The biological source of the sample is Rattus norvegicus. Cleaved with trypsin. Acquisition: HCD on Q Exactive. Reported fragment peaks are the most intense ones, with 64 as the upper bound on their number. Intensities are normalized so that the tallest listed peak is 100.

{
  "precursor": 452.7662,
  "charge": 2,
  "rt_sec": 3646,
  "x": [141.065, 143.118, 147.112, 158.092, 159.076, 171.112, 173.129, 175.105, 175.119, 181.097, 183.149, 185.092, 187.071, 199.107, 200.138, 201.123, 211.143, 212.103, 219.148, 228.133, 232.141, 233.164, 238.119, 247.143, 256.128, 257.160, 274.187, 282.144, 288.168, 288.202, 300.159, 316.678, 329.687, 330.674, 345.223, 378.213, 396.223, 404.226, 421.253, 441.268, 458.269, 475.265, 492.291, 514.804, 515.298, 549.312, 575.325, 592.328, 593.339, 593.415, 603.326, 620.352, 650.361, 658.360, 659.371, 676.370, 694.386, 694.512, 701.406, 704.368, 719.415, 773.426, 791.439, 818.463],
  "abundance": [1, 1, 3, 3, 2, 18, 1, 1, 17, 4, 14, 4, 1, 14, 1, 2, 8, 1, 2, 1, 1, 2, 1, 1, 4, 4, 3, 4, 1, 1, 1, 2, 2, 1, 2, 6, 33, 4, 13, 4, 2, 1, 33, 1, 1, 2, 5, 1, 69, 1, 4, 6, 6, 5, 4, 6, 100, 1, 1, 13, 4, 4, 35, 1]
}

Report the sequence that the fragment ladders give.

Precursor: m/z 452.7662; charge: 2+; neutral mass: 903.518 Da.

y fragments, read from the C-terminus, starting with one water and one proton (19.018):
y1 175.119: +156.101 = R
y2 274.187: +99.068 = V
y3 421.253: +147.066 = F
y4 492.291: +71.038 = A
y5 593.339: +101.048 = T
y6 694.386: +101.047 = T
y7 791.439: +97.053 = P
The last y ion falls 113.09 short of MH+, which corresponds to L/I

LPTTAFVR, calculated mass 903.518 Da, is the peptide that was matched. These steps cannot tell L from I.

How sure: 0.99
Ions assigned: [(158.092, "y1-NH3"), (171.112, "internal-PT-CO"), (175.119, "y1"), (181.097, "internal-PT-H2O"), (183.149, "a2"), (199.107, "internal-PT"), (211.143, "b2"), (219.148, "internal-FV-CO"), (247.143, "internal-FV"), (257.160, "y2-NH3"), (274.187, "y2"), (288.168, "y5-H2O++"), (396.223, "y7++"), (404.226, "y3-NH3"), (421.253, "y3"), (475.265, "y4-NH3"), (492.291, "y4"), (575.325, "y5-H2O"), (593.339, "y5"), (676.370, "y6-H2O"), (694.386, "y6"), (773.426, "y7-H2O"), (791.439, "y7")]